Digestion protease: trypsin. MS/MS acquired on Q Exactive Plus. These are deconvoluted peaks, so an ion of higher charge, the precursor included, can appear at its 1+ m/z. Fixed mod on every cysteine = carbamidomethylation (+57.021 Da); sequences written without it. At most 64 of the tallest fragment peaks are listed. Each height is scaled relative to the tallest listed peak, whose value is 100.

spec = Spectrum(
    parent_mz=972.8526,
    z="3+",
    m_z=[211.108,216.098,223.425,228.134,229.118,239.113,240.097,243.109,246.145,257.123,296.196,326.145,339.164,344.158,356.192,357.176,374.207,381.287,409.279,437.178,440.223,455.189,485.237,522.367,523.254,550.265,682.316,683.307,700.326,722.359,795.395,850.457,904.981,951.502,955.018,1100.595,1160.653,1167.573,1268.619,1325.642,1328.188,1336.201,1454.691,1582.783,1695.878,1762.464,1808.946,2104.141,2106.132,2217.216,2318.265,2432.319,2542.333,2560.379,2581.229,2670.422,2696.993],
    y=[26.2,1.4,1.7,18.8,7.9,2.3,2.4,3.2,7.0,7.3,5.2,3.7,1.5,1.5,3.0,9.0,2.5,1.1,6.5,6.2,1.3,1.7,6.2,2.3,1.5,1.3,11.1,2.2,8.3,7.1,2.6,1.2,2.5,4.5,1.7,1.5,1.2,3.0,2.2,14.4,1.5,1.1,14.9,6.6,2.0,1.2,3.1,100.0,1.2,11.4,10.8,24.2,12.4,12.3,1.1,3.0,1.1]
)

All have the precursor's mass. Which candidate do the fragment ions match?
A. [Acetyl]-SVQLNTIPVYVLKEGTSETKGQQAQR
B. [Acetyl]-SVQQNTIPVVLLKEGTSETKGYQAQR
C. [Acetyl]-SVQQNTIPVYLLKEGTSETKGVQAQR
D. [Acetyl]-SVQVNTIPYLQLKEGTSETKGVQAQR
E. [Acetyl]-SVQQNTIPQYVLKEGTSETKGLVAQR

B

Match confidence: high, 99%
Interpreted peaks: 211.108 (b2-H2O), 216.098 (internal NT), 228.134 (internal VQ), 229.118 (b2), 243.109 (internal QN), 257.123 (internal QQ), 296.196 (internal PVV), 326.145 (internal QNT-H2O), 339.164 (b3-H2O), 344.158 (internal QNT), 356.192 (internal VQQ), 357.176 (b3), 409.279 (internal IPVV), 485.237 (b4), 522.367 (internal PVVLL), 682.316 (b6-H2O), 683.307 (b6-NH3), 700.326 (b6), 722.359 (y6), 795.395 (b7-H2O), 850.457 (y7), 904.981 (y16²⁺), 951.502 (y8), 1100.595 (y20-NH3²⁺), 1167.573 (y10), 1268.619 (y11), 1325.642 (y12), 1336.201 (y24-NH3²⁺), 1454.691 (y13), 1582.783 (y14), 1695.878 (y15), 1808.946 (y16), 2104.141 (y19), 2217.216 (y20), 2318.265 (y21), 2432.319 (y22), 2542.333 (y23-H2O), 2560.379 (y23), 2670.422 (y24-H2O)